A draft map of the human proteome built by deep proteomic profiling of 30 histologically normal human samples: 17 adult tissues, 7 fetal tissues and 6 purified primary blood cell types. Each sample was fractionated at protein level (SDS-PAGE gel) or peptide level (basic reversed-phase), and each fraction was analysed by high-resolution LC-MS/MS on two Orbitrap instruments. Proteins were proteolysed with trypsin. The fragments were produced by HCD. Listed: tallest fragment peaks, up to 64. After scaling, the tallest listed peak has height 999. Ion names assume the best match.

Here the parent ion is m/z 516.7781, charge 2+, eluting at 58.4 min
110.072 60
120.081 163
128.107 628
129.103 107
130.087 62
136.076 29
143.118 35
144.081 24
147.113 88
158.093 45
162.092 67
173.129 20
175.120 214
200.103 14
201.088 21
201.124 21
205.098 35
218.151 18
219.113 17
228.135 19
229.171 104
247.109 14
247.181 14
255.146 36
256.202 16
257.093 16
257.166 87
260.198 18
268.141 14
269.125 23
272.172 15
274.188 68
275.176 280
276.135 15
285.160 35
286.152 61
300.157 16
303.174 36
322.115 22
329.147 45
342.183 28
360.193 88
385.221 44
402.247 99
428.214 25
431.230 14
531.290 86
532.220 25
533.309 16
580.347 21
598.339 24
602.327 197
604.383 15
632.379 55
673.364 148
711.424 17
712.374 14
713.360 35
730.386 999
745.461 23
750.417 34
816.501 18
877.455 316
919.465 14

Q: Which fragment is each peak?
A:
- y1, 175.120
- y3, 402.247
- y4, 531.290
- y5, 602.327
- y6, 673.364
- y8, 877.455
- b2, 303.174
- b3, 360.193
- b4, 431.230
- b7, 730.386
- y1-NH3, 158.093
- y2-NH3, 286.152
- y3-NH3, 385.221
- y7-NH3, 713.360
- b2-H2O, 285.160
- b3-H2O, 342.183
- b7-H2O, 712.374
- a1, 128.107
- a2, 275.176
- GAA internal, 200.103
- AE internal, 201.088
- FG internal, 205.098
- VQ internal, 228.135
- FGA internal, 276.135
- AEV internal, 300.157
- GAAE internal, 329.147
- AEVQ internal, 428.214
- imm. F, 120.081

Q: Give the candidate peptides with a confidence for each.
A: (+42.01)-LFGAAEVQR [99%]